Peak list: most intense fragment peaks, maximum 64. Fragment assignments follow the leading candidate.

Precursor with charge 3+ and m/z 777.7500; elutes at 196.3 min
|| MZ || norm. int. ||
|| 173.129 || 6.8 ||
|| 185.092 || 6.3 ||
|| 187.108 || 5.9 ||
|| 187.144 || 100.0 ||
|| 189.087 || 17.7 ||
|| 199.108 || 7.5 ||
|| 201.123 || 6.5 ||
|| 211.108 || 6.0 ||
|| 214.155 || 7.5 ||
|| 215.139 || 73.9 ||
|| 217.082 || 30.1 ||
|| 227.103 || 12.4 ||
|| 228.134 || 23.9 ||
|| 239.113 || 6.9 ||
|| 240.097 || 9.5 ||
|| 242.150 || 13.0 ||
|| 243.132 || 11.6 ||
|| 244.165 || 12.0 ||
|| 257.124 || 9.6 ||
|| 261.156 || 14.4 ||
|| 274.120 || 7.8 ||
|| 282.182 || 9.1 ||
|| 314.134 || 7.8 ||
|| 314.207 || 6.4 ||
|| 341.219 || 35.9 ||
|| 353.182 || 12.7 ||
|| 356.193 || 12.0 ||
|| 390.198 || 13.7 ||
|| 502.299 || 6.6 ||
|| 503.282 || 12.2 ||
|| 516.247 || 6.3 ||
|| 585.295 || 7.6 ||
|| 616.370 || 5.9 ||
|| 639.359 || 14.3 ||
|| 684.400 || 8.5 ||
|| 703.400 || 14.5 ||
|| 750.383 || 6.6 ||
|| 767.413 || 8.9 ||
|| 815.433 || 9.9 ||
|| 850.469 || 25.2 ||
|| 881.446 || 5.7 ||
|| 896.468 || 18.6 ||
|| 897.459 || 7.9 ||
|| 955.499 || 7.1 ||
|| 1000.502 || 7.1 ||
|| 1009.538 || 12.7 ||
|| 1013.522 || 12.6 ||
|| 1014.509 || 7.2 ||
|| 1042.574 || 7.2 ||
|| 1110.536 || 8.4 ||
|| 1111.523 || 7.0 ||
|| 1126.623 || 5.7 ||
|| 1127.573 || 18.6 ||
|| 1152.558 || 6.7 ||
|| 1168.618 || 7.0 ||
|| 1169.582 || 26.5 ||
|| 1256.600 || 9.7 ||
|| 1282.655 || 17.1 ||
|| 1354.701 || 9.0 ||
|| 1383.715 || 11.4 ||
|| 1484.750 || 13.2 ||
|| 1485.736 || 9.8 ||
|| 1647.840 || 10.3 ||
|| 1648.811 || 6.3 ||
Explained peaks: 261.16 = y2 +NK, 502.30 = y4 +QL, 639.36 = y5 +H, 767.41 = y6 +Q, 896.47 = y7 +E, 1009.54 = y8 +I, 1169.58 = y9 +C[+57.0215], 585.30 = y9^2, 1282.66 = y10 +L, 1383.72 = y11 +T, 1484.75 = y12 +T, 1647.84 = y13 +Y, 215.14 = b2 +TL, 314.21 = b3 +V, 750.38 = y6-NH3, 1152.56 = y9-NH3, 1000.50 = y16-NH3^2, 187.14 = a2, 214.16 = int(QL-CO), 228.13 = int(VQ), 242.15 = int(QL), 243.13 = int(IE), 257.12 = int(QQ), 274.12 = int(LC[+57.0215]), 341.22 = int(LVQ), 356.19 = int(VQQ), 516.25 = int(LC[+57.0215]IE)
Sequence: TLVQQLYTTLC[+57.0215]IEQHQLNK as its M+1 isotope 85%
PTMs: carbamidomethylation on C11
Molecular formula: C102H168N28O32S
Calculated mass: 2329.2100 Da
Explained intensity: 57%
Source protein: Calcium uniporter protein, mitochondrial (MCU, Q8NE86)
Position in protein: 181-199
Order not shown by the fragments: T1-L2, Q4-L6, Q16-L17, N18-K19
Looks chimeric with: VSLENYFSLLNEK [z=2] - 187.11 = b2, 390.20 = y3, 503.28 = y4, 616.37 = y5, 703.40 = y6, 850.47 = y7, 1127.57 = y9

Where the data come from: The sample analysed here came from Homo sapiens. Sample conditions: material: colon mucosa biopsy (sigmoid); clinical group: ulcerative colitis (non-inflamed tissue); method: nanoLC C18, Q Exactive Plus, positive DDA, label-free. Digest: trypsin. Fragmentation was carried out by HCD.